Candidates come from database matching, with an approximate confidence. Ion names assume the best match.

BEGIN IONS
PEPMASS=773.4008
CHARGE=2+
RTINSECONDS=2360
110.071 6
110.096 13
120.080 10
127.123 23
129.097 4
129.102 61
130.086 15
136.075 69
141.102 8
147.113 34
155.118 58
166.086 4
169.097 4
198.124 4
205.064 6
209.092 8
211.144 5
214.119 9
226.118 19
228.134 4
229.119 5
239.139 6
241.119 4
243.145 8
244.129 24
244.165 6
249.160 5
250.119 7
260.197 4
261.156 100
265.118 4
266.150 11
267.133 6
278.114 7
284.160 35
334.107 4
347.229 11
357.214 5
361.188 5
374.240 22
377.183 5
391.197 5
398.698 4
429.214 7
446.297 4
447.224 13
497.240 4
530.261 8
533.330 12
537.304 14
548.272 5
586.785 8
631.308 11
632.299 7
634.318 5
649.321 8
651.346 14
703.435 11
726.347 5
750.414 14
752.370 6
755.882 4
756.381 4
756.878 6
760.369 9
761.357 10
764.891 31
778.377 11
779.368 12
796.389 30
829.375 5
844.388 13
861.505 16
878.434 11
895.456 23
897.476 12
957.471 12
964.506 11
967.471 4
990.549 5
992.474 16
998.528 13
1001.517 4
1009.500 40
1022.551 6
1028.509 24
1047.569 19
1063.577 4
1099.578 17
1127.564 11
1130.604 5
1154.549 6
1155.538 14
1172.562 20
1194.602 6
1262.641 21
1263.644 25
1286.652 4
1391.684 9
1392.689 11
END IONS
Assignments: [(147.113, "y1"), (261.156, "y2"), (374.240, "y3"), (537.304, "y4"), (651.346, "y5"), (750.414, "y6"), (897.476, "y7"), (998.528, "y8"), (1099.578, "y9"), (1262.641, "y10"), (1391.684, "y11"), (155.118, "b1"), (284.160, "b2"), (447.224, "b3"), (548.272, "b4"), (649.321, "b5"), (796.389, "b6"), (398.698, "b6^2+"), (895.456, "b7"), (1009.500, "b8"), (1172.562, "b9"), (586.785, "b9^2+"), (129.102, "y1-H2O"), (130.086, "y1-NH3"), (243.145, "y2-H2O"), (244.129, "y2-NH3"), (357.214, "y3-NH3"), (634.318, "y5-NH3"), (266.150, "b2-H2O"), (267.133, "b2-NH3"), (429.214, "b3-H2O"), (530.261, "b4-H2O"), (631.308, "b5-H2O"), (778.377, "b6-H2O"), (779.368, "b6-NH3"), (878.434, "b7-NH3"), (992.474, "b8-NH3"), (1154.549, "b9-H2O"), (1155.538, "b9-NH3"), (127.123, "a1"), (764.891, "precursor-NH3^2+"), (214.119, "int(VN)"), (228.134, "int(IN)"), (250.119, "int(NY-CO)"), (265.118, "int(YT)"), (278.114, "int(NY)"), (361.188, "int(FVN)"), (377.183, "int(VNY)"), (391.197, "int(NYI)"), (120.080, "imm F"), (136.075, "imm Y"), (1263.644, "y10 isotope"), (1392.689, "y11 isotope")]
Shortlist:
  [+26.0157]-KEYTTFVNYINK | 0.90
Modifications: an acetaldehyde adduct on the N-terminus
Monoisotopic mass: 1544.7875 Da
Error: -0.3 ppm
Matched intensity: 73%
Backbone bonds with an ion: 11 of 11
Protein: ATP-dependent zinc metalloprotease FtsH (ftsH, A0A2G9IGA4)
Residues: 49-60
Residues whose order the peaks leave open: none

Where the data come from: Derived from Prevotella intermedia ATCC 25611 = DSM 20706. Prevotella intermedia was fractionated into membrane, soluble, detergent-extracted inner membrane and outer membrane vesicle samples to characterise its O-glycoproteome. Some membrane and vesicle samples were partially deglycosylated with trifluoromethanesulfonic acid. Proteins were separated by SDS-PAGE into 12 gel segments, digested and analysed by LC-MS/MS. Conditions of this sample: strain: ATCC 25611. Digestion protease: trypsin. The instrument in this experiment was Orbitrap Fusion Lumos.